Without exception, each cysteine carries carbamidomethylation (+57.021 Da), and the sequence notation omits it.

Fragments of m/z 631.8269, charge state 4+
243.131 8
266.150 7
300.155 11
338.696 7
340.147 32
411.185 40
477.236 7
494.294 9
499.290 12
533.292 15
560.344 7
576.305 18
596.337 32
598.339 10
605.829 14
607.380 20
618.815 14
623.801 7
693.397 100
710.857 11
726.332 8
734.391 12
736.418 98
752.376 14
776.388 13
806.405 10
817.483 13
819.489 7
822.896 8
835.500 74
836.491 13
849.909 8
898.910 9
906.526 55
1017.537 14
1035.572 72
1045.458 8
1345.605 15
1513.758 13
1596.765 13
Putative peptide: IKYEEFKNEMTTVFAPPAPSPK
Est. probability: 0.60
Measured neutral mass: 2523.278 Da
Explained peaks:
243.131 8 none
266.150 7 none
300.155 11 none
338.696 7 none
340.147 32 none
411.185 40 none
477.236 7 none
494.294 9 none
499.290 12 y5
533.292 15 none
560.344 7 none
576.305 18 none
596.337 32 y6
598.339 10 none
605.829 14 none
607.380 20 none
618.815 14 none
623.801 7 none
693.397 100 y7
710.857 11 none
726.332 8 none
734.391 12 none
736.418 98 none
752.376 14 none
776.388 13 none
806.405 10 none
817.483 13 none
819.489 7 none
822.896 8 none
835.500 74 none
836.491 13 none
849.909 8 none
898.910 9 none
906.526 55 none
1017.537 14 none
1035.572 72 none
1045.458 8 none
1345.605 15 none
1513.758 13 none
1596.765 13 b13-NH3
Further peaks fit a co-eluting peptide: EVEAVELYALK (2+, m/z 632.34): 494.294 = y4 | 607.380 = y5 | 906.526 = y8 | 1035.572 = y9

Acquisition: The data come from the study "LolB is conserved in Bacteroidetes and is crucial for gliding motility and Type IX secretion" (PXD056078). The sample comes from Flavobacterium johnsoniae. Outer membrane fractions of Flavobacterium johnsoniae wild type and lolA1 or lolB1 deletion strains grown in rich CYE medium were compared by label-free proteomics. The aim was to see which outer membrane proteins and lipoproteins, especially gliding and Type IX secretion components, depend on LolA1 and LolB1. Peptides were produced with trypsin as the protease. Acquisition instrument: timsTOF Pro.